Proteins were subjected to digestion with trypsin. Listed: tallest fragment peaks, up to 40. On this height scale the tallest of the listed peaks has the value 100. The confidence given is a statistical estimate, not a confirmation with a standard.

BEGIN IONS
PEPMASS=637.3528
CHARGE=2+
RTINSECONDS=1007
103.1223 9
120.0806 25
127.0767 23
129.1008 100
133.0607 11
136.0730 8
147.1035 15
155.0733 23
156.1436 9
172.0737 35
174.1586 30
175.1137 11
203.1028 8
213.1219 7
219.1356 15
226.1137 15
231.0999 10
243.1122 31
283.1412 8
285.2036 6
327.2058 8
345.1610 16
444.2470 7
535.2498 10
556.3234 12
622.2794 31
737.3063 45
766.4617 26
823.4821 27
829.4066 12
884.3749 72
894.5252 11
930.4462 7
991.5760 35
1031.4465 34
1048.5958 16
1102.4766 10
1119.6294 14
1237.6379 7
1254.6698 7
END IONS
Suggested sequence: GPAGPAGPIGPVGAR
Reliability: 99%
Modified residues: none; Elemental formula: C56H92N18O16; Calculated monoisotopic mass: 1272.6939 Da; Bonds covered: 7 of 14; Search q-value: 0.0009; Measured neutral mass: 1272.691 Da; Cleavage: one end was not made by the enzyme; Stretches of unproven order: G1-P2, P8-I9, G10-R15
Matched peaks:
* 991.5760 = y11
* 823.4821 = y9
* 766.4617 = y8
* 1048.5958 = y12
* 1119.6294 = y13
* 556.3234 = y6
* 894.5252 = y10
* 283.1412 = b4